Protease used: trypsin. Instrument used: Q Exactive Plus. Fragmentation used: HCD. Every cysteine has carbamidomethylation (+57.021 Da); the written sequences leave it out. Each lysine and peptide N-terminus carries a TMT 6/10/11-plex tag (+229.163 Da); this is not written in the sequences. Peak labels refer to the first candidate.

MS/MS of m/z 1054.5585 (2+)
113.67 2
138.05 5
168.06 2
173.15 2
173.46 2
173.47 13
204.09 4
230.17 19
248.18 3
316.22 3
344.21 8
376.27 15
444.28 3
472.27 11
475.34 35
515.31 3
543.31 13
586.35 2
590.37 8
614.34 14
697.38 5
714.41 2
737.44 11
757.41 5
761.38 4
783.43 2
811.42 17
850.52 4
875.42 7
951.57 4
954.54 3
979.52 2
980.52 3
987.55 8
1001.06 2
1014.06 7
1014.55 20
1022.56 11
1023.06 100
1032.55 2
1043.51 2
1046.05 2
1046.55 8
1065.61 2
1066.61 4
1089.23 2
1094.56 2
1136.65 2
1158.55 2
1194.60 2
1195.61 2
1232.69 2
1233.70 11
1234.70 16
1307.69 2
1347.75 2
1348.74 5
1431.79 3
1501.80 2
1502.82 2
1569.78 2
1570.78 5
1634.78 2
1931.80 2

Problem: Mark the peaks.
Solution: 230.17 intact tag, 316.22 a(1), 344.21 b(1), 376.27 y(1), 444.28 a(2), 472.27 b(2), 475.34 y(2), 515.31 a(3), 543.31 b(3), 586.35 a(4), 590.37 y(3), 614.34 b(4), 697.38 b(5)-CH4SO, 737.44 y(4), 761.38 b(5), 811.42 b(6)-CH4SO, 850.52 y(5), 875.42 b(6), 951.57 y(6), 979.52 b(8)-CH4SO, 980.52 b(8)-CH4SO isotope, 1022.56 precursor-CH4SO++, 1043.51 b(8), 1046.05 precursor-NH3++, 1065.61 y(7), 1136.65 y(8), 1194.60 b(10)-CH4SO, 1233.70 y(9), 1234.70 y(9) isotope, 1307.69 b(11)-CH4SO, 1347.75 y(10), 1569.78 b(13)-CH4SO

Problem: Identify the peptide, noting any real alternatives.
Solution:
  NQAAM(+15.99)NPANTIFDVK	99%

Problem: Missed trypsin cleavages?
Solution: No missed sites.

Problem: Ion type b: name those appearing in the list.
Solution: b1, b2, b3, b4, b5, b6 and b8.

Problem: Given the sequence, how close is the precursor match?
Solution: The expected m/z is 1054.5642, making the error -5.4 ppm.